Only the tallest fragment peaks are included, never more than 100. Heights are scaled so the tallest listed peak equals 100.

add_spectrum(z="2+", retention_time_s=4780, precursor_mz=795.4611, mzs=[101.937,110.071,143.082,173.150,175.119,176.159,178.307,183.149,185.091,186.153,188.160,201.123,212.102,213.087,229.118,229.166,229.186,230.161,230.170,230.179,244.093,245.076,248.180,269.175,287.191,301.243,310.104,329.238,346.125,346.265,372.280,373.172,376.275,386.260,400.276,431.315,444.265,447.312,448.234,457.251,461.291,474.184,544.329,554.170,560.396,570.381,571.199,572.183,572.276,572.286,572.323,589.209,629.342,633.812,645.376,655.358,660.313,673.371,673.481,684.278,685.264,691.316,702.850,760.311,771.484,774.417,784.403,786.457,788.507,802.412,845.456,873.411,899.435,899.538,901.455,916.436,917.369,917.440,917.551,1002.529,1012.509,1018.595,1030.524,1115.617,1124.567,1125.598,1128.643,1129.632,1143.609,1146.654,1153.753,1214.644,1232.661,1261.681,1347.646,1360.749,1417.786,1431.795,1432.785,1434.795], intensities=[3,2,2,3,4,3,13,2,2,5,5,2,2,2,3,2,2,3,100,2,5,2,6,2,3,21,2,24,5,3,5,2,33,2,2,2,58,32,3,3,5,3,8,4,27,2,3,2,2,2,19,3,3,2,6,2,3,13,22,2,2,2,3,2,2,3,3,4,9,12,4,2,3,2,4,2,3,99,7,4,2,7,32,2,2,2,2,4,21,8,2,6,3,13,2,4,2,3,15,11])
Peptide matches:
- (+229.16)-VDQTEDILAK(+229.16), probability 0.99
Modifications: a TMT 6/10/11-plex tag on the N-terminus and a TMT 6/10/11-plex tag on K10
Matched intensity: 77%
Backbone bonds with an ion: 9 of 9
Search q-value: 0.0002
Protein: Hydroxyacyl-coenzyme A dehydrogenase, mitochondrial (Hadh, Q61425)
Residues: 56-65
Assignments:
- int(DI-CO), 201.123
- int(DI), 229.118
- intact tag, 230.170
- int(DQ), 244.093
- int(ED), 245.076
- a1, 301.243
- b1, 329.238
- int(TED), 346.125
- y1, 376.275
- b2, 444.265
- y2, 447.312
- int(DQTE), 474.184
- a3, 544.329
- y3, 560.396
- b3, 572.323
- a4, 645.376
- b4-H2O, 655.358
- b4, 673.371
- y4, 673.481
- y5-NH3, 771.484
- a5, 774.417
- b5-H2O, 784.403
- precursor-H2O(2+), 786.457
- y5, 788.507
- b5, 802.412
- b6-H2O, 899.435
- y6-H2O, 899.538
- b6, 917.440
- y6, 917.551
- a7, 1002.529
- b7-H2O, 1012.509
- y7, 1018.595
- b7, 1030.524
- a8, 1115.617
- b8-H2O, 1125.598
- y8-H2O, 1128.643
- y8-NH3, 1129.632
- b8, 1143.609
- y8, 1146.654
- b9, 1214.644
- y9, 1261.681

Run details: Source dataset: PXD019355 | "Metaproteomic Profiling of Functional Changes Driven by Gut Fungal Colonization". Sample species: Mus musculus. Sample details: material: jejunal tissue. The digest was prepared with trypsin. Setup: Orbitrap Fusion Lumos, HCD.